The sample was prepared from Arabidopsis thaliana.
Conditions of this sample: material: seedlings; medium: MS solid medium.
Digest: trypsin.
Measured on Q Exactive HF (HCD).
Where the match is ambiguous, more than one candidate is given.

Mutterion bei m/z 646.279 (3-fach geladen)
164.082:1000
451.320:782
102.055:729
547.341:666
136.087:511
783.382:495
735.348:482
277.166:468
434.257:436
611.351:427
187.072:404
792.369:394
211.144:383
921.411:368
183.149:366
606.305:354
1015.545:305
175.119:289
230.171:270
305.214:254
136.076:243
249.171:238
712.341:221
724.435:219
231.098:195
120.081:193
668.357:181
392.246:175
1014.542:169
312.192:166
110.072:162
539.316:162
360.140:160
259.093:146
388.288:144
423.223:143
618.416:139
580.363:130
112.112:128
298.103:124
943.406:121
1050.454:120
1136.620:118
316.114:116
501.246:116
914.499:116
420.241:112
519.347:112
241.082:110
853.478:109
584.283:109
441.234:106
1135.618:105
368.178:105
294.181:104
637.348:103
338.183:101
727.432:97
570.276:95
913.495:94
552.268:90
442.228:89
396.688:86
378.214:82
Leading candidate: [+304.2071]-SFEDM[+15.9949]C[+57.0215]AQM[+15.9949]YYR, probability 90%
Mods: a TMTpro tag on the N-terminus, oxidation on M5, carbamidomethylation on C6 and oxidation on M9 | Molecular formula: C76[13C]7H122N18[15N]2O27S3 | Theoretical neutral mass: 1935.8126 Da | Intensity explained: 22% | Residues the ladder does not order: M5-M9
Ions assigned:
102.055	Imm-E
120.081	Imm-F
136.076	Imm-Y
175.119	y1+
305.214	intact tag
338.183	y2+
392.246	b1+
501.246	y3+
539.316	b2+
584.283	y4-CH4SO+
668.357	b3+
712.341	y5-CH4SO+
783.382	b4+
943.406	y7-CH4SO+